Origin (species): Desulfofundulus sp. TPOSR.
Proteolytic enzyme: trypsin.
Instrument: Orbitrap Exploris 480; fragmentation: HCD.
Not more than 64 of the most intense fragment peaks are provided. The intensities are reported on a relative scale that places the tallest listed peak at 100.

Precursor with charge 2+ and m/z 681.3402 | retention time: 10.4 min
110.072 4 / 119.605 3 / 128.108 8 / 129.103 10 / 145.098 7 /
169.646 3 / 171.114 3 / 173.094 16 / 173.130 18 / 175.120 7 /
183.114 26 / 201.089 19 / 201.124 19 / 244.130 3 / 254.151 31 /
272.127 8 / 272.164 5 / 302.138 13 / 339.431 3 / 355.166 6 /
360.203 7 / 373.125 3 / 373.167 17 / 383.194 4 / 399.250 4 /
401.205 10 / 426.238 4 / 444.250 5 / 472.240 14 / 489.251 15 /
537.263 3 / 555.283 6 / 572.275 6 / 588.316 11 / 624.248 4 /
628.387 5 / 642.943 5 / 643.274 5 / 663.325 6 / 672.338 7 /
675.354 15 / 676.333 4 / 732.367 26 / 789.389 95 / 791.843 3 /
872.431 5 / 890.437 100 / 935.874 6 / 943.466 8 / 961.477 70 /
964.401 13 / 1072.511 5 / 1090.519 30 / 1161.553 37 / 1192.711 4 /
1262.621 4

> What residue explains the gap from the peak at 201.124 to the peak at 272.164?
A residue mass of 71.037, that of alanine (A), matches the observed gap of 71.040.

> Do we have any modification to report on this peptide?
None to report.

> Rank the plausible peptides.
VTAEATGGSVENAR
Estimated probability: 99%

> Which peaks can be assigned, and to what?
175.120 [y1], 360.203 [y3], 489.251 [y4], 588.316 [y5], 675.354 [y6], 732.367 [y7], 789.389 [y8], 890.437 [y9], 961.477 [y10], 1090.519 [y11], 1161.553 [y12], 1262.621 [y13], 201.124 [b2], 272.164 [b3], 401.205 [b4], 472.240 [b5], 872.431 [y9-H2O], 943.466 [y10-H2O], 1072.511 [y11-H2O], 572.275 [y12-H2O++], 183.114 [b2-H2O], 254.151 [b3-H2O], 383.194 [b4-H2O], 555.283 [b6-H2O], 173.130 [a2], 444.250 [a5], 672.338 [precursor-H2O++], 145.098 [int(TA-CO)], 173.094 [int(TA)], 201.089 [int(AE)], 244.130 [int(GSV)], 272.127 [int(AEA)], 302.138 [int(TAE)]

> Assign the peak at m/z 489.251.
The peak at m/z 489.251 is assigned to y4, which represents the last 4 residues (ENAR), charge 1+.

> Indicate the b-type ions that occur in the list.
b2, b3, b4 and b5.

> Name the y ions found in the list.
y1, y3, y4, y5, y6, y7, y8, y9, y10, y11, y12 and y13.